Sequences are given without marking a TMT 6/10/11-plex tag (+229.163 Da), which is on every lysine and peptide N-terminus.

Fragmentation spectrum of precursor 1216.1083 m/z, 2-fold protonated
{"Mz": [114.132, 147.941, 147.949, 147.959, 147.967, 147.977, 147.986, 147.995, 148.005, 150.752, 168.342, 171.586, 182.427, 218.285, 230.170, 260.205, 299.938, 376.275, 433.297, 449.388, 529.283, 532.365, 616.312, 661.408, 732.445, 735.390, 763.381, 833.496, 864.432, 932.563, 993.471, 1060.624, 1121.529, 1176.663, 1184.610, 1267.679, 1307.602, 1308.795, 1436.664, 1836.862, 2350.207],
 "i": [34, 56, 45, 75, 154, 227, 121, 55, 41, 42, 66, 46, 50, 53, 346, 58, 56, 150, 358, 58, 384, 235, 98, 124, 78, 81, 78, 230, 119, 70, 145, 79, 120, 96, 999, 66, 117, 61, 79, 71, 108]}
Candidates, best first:
1. M(ox)TDSFTEQADQVTAEVGK [90%]
PTMs: oxidation on M1
Error: +1.2 ppm
Bond coverage: 8 of 17
Protein's organism: Canis lupus
Assigned peaks: 376.28 = y1+ +K; 433.30 = y2+ +G; 532.37 = y3+ +V; 661.41 = y4+ +E; 732.45 = y5+ +A; 833.50 = y6+ +T; 932.56 = y7+ +V; 1060.62 = y8+ +Q; 529.28 = b3-CH4SO+; 616.31 = b4-CH4SO+; 763.38 = b5-CH4SO+; 864.43 = b6-CH4SO+; 993.47 = b7-CH4SO+; 1121.53 = b8-CH4SO+; 1307.60 = b10-CH4SO+; 230.17 = intact tag

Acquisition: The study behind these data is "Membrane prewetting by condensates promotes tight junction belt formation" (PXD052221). The sample comes from Canis lupus familiaris. Experimental condition: strain: MDCK-II. Proteins were subjected to digestion with trypsin. The mass spectrometer was Orbitrap Fusion Lumos.